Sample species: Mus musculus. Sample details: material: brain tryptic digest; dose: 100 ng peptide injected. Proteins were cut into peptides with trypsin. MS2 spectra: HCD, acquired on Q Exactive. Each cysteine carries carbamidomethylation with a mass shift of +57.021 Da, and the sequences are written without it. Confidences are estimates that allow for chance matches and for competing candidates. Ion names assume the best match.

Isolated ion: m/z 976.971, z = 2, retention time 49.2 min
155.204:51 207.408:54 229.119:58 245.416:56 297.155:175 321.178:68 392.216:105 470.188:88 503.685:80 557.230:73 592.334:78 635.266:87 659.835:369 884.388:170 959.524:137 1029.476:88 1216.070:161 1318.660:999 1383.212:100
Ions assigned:
321.18,y3+
392.22,y4+
592.33,y6+
1318.66,y15+
659.84,y15++
229.12,b2+
635.27,b6+
470.19,b5-H2O+
Candidates, best first: {"VEDGSFPGGGNTGSVSLASSK": "90%"}
PTMs: none | Calculated mass: 1951.9123 Da | Bonds covered: 5 of 20 | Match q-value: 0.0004 | From protein: Protein enabled homolog (Enah, Q03173) | Protein positions: 639-659 | Protein's organism: Mus musculus | Order taken from the database: V1-E2, D3-F6, P7-V15, S16-L17, S19-K21